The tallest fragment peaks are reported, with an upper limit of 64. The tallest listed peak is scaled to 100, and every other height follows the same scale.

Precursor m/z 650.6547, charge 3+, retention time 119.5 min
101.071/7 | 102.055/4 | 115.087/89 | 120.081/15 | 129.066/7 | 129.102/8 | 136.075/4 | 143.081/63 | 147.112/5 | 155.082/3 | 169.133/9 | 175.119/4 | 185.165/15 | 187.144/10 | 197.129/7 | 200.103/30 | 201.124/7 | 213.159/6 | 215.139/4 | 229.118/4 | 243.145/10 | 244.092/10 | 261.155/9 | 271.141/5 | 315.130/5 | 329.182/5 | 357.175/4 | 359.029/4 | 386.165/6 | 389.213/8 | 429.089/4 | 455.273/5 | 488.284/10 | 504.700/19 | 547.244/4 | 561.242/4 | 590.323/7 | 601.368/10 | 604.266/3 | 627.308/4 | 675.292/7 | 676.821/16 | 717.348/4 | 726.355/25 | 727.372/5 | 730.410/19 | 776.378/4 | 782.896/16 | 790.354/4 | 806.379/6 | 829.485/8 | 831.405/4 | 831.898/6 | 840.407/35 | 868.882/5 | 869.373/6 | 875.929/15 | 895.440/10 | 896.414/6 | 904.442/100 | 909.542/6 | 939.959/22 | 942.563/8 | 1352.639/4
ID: AAGADIVGAEDLVEIVQGGK, carrying a calcium ion in place of two protons (+37.947 Da) at an undetermined site
Estimated probability: 90%
Precursor neutral mass: 1948.942 Da
Fragment ions:
y1	147.11
y3	261.16
y4	389.21
y5	488.28
y6	601.37
y7	730.41
y8	829.49
y9	942.56
y13	1352.64
y13 2+	676.82
y14 2+	726.36
y15 2+	782.90
y16 2+	840.41
y17 2+	875.93
y18 2+	904.44
y19 2+	939.96
b2	143.08
b3	200.10
b4	271.14
b5	386.17
y1-H2O	129.10
y3-H2O	243.15
y14-H2O 2+	717.35
y16-H2O 2+	831.41
y16-NH3 2+	831.90
y18-H2O 2+	895.44
a2	115.09
internal AG	129.07
internal IV-CO	185.17
internal DI-CO	201.12
internal IV	213.16
internal DI	229.12
internal GAD	244.09
internal AGAD	315.13
internal GADI	357.18
imm Q	101.07
imm E	102.06

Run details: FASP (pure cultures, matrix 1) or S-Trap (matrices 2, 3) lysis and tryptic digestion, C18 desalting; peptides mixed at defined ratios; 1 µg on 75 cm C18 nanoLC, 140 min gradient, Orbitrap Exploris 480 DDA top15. The enzyme used for digestion was trypsin. The fragmentation method was HCD, and the measurements were made on Orbitrap Exploris 480.